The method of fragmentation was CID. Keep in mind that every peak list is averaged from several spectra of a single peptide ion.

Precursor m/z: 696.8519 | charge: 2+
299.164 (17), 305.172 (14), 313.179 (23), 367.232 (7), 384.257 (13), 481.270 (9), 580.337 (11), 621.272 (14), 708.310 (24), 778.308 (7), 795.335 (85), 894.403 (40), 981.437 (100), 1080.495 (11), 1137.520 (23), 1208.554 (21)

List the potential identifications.
  AIAGVSVSSNSDSAK - secure, 99%

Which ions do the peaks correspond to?
y3 (305.172) | y6 (621.272) | y7 (708.310) | y8 (795.335) | y9 (894.403) | y10 (981.437) | y11 (1080.495) | y12 (1137.520) | y13 (1208.554) | b4 (313.179) | y8-NH3 (778.308) | b6-H2O (481.270) | b7-H2O (580.337)

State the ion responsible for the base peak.
m/z 981.437 is y10: the last 10 residues (SVSSNSDSAK), charge 1+.

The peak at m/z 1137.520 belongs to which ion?
It is y12 at m/z 1137.520: the last 12 residues (GVSVSSNSDSAK), charge 1+.

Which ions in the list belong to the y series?
y3, y6, y7, y8, y9, y10, y11, y12 and y13.

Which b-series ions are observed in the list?
b4.